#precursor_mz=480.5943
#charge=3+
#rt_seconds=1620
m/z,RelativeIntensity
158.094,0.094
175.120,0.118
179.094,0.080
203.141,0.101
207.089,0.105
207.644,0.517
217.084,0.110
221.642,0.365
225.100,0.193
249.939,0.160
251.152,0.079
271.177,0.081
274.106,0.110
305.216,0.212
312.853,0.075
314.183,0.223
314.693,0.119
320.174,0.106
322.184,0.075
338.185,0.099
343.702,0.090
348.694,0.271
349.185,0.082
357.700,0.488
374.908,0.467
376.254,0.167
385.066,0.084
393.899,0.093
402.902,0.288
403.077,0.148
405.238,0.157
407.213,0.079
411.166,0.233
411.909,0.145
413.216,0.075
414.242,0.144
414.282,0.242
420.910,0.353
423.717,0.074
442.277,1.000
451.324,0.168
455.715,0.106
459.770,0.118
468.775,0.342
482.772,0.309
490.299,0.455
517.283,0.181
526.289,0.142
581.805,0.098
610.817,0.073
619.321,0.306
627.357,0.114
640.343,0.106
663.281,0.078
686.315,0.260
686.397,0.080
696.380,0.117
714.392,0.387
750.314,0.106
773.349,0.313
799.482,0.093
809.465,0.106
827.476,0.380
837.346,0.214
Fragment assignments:
y2 +AI: 203.141
y8(2+): 407.213
b1 +[TMTpro]-A: 376.254
b2 +N: 490.299
b3 +H: 627.357
b3(2+): 314.183
b4 +S: 714.392
b4(2+): 357.700
b5 +L: 827.476
b5(2+): 414.242
b6(2+) +H: 482.772
b7(2+) +S: 526.289
b9(2+) +EG: 619.321
b4-H2O: 696.380
b4-H2O(2+): 348.694
b4-NH3(2+): 349.185
b5-H2O: 809.465
b5-H2O(2+): 405.238
b7-H2O(2+): 517.283
b8-H2O(2+): 581.805
a4: 686.397
a5: 799.482
int SEG: 274.106
int HSL-H2O: 320.174
int HSL: 338.185
int HSEG: 411.166
intact tag: 305.216
Ranking:
* [TMTpro]-ANHSLHSEGAI | 99%
Monoisotopic mass: 1438.7489 Da
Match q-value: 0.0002
Protein match: Metal transporter CNNM2 (Cnnm2, Q3TWN3)
Neutral mass: 1438.761 Da
Order not shown by the fragments: E8-G9, A10-I11

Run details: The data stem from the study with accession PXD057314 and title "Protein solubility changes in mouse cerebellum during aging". The specimen is from Mus musculus. Sample details: run type: fraction series; material: cerebellum; fraction: 42. The protein sample was treated with trypsin for digestion. Instrument: Orbitrap Exploris 480; fragmentation: HCD.